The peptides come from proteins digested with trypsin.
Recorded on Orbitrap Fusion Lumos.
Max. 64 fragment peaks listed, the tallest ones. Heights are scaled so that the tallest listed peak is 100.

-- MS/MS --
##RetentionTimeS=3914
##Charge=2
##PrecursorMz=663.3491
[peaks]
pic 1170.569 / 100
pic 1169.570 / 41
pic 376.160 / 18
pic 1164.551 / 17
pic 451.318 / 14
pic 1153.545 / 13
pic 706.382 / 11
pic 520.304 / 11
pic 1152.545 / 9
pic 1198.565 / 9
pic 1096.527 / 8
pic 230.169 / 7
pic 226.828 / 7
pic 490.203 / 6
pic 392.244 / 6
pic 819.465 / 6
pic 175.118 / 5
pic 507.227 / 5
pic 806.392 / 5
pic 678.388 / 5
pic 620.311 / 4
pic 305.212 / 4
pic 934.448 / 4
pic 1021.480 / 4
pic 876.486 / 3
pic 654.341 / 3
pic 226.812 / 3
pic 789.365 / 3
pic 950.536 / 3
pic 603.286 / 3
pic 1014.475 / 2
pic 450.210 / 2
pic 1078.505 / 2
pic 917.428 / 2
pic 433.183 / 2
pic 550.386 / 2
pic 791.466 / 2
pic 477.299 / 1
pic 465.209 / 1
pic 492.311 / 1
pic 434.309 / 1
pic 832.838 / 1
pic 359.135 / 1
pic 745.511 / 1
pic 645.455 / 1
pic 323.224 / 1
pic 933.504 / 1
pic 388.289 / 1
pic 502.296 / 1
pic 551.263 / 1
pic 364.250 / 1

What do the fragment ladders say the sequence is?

The precursor ion at m/z 663.3491 carries charge 2+, so its neutral mass is 1324.684 Da.

y fragments, read from the C-terminus, starting with one water and one proton (19.018):
y1 175.118: +156.100 = R
y3 450.210: +275.092 = a mass that would fit M(+15.99) + Q
y4 507.227: +57.017 = G
y5 620.311: +113.084 = L/I
y6 806.392: +186.081 = W
y7 934.448: +128.056 = Q
What is left from the last y ion to MH+: 391.24 = S with the terminal +304.21

b-ion ladder, read starting at the N-terminus, from a single proton (1.007):
b1 392.244: +391.237 = S with the terminal +304.21
b2 520.304: +128.060 = Q
b3 706.382: +186.078 = W
b4 819.465: +113.083 = L/I
b5 876.486: +57.021 = G
b6 933.504: +57.018 = G
Whole peptide (MH+, less water) minus the last b ion: 374.18 = a gap, left open

The complement of y 175.118 lies 218.08 from b 933.504: a mass that would fit A + M(+15.99), or M + S

Putting the steps together: [TMTpro]-SQWLGG<218.08>R. This is not a full sequence. Any L could be I.

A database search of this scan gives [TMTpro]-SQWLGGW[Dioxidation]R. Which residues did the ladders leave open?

218.08 Da is W[Dioxidation], whose residues add up to 218.069.
The whole peptide comes to 1324.685 Da, against 1324.684 measured.

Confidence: high, 90%
Annotated peaks: y1 (175.118), y3 (450.210), y4 (507.227), y5 (620.311), y6 (806.392), y7 (934.448), b1 (392.244), b2 (520.304), b3 (706.382), b4 (819.465), b5 (876.486), b6 (933.504), y2-NH3 (376.160), y3-NH3 (433.183), y4-NH3 (490.203), y5-NH3 (603.286), y6-NH3 (789.365), y7-NH3 (917.428), b2-H2O (502.296), a1 (364.250), a2 (492.311), a3 (678.388), a4 (791.466), p-H2O^2 (654.341), tag ion (305.212)